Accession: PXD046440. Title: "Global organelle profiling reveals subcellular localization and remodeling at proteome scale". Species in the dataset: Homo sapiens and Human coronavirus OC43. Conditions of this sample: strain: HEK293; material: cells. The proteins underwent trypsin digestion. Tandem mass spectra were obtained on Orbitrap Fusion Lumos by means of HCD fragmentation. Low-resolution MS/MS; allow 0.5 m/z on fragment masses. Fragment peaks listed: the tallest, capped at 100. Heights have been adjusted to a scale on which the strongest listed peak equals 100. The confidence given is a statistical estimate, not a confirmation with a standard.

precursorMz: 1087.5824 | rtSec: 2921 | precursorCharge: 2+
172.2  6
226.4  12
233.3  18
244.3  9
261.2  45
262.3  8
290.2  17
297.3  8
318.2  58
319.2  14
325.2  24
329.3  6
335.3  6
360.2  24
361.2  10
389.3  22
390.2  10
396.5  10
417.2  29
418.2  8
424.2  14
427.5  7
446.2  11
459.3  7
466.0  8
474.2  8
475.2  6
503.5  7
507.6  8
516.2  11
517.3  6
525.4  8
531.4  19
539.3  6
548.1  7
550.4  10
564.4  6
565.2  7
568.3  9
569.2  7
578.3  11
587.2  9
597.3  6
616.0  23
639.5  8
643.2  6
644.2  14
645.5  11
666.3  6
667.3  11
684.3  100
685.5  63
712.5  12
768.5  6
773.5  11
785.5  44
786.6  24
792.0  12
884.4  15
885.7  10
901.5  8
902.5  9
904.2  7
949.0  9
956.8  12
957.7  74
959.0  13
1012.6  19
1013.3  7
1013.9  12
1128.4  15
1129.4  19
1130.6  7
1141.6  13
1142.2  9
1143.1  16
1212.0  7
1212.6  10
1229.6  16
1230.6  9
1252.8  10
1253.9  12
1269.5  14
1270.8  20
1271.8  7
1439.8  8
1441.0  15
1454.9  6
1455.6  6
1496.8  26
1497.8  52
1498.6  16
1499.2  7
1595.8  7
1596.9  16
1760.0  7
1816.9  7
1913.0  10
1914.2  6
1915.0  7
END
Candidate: FLPGYVGGIQ[+0.9840]EGAVTPAGVVNK
Match confidence: 75%
Alternative assignments: FLPGYVGGIQEGAVTPAGVVNK at M+1 (20%)
A deamidated peptide is hard to tell from a heavier isotope of the unmodified one.
Peak identities (first sequence):
| m/z | ion |
|---|---|
| 360.2 | y3 |
| 459.3 | y4 |
| 516.2 | y5 |
| 684.3 | y7 |
| 785.5 | y8 |
| 1012.6 | y11 |
| 1141.6 | y12 |
| 1270.8 | y13 |
| 1497.8 | y16 |
| 1596.9 | y17 |
| 1760.0 | y18 |
| 1816.9 | y19 |
| 957.7 | y20^2+ |
| 578.3 | b5 |
| 666.3 | y7-18 |
| 667.3 | y7-17 |
| 768.5 | y8-17 |
| 1252.8 | y13-18 |
| 773.5 | b8-18 |
| 233.3 | a2 |
| 550.4 | a5 |
| 261.2 | y2 or b2 |
| 786.6 | y8 isotope |
| 1271.8 | y13 isotope |